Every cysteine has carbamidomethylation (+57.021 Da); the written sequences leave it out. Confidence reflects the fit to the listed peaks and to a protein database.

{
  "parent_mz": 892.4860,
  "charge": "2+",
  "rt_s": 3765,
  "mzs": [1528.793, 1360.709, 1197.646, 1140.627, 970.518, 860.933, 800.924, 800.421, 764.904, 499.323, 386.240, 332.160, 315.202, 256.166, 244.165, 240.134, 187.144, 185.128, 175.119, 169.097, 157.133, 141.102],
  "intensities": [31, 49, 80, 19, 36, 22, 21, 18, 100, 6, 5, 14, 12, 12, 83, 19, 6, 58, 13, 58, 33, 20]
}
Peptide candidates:
* AIAPAYGGINLEDIAAPK, 99%
PTMs: none; Chemical formula: C81H130N20O25; Monoisotopic mass: 1782.9516 Da; Precursor mass error: +3.3 ppm; Intensity explained: 94%; Cleavages seen: 10 of 17; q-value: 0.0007; Order not shown by the fragments: A1-I2, P4-A5, G8-I9, N10-D13, P17-K18
Peak annotations: y2 (244.17), y3 (315.20), y4 (386.24), y5 (499.32), y9 (970.52), y11 (1140.63), y12 (1197.65), y13 (1360.71), y15 (1528.79), y15++ (764.90), y16++ (800.42), b2 (185.13), b3 (256.17), a2 (157.13), internal-AP-CO (141.10), internal-AP (169.10), internal-APA (240.13), internal-PAY (332.16), y16++ isotope (800.92)

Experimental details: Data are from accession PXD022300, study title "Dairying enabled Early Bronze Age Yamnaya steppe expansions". The sample: organism: Homo sapiens; material: dental calculus (ancient). For digestion, trypsin was used. Recorded on Q Exactive HF.